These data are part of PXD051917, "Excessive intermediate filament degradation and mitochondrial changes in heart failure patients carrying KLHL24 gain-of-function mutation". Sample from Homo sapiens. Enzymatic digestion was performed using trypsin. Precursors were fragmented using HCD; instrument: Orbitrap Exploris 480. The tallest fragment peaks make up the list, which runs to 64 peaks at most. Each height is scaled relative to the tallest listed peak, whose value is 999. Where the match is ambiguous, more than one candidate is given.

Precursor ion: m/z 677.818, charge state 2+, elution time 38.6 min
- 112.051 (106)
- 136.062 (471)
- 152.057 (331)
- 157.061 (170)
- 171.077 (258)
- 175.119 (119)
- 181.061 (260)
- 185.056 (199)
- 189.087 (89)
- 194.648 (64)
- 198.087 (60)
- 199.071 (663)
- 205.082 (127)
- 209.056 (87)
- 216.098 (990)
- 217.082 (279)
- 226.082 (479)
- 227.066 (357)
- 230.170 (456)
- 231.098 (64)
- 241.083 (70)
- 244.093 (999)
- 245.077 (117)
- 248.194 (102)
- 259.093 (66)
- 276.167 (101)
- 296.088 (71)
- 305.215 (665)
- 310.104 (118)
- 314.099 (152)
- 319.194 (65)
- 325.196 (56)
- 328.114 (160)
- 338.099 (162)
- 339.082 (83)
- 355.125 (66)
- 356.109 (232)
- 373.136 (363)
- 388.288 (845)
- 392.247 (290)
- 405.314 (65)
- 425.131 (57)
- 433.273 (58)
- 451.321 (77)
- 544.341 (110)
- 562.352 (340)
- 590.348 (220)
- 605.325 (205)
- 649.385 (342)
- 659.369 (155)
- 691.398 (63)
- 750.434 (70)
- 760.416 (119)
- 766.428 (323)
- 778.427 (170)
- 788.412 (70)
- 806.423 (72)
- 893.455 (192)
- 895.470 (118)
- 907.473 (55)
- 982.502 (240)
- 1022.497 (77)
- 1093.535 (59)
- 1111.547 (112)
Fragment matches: y2 205.08 | y4 766.43 | y5 895.47 | y6 982.50 | y7 1111.55 | b2 244.09 | b3 373.14 | y7-18 1093.54 | b2-18 226.08 | b2-17 227.07 | b3-18 355.13 | b3-17 356.11 | a2 216.10 | int SEK(+304.21) 649.39 | int EK(+304.21)E 691.40 | int ESEK(+304.21) 778.43 | int EK(+304.21)ED 806.42 | cleaved tag 305.22
Shortlist:
* NEESEK(+304.21)EDA (99%)
Modified residues: a TMTpro tag on K6 | Molecular formula: C48[13C]7H88N12[15N]2O25 | Calculated monoisotopic mass: 1353.6221 Da | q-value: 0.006 | Order not shown by the fragments: N1-E2, K6-E7, D8-A9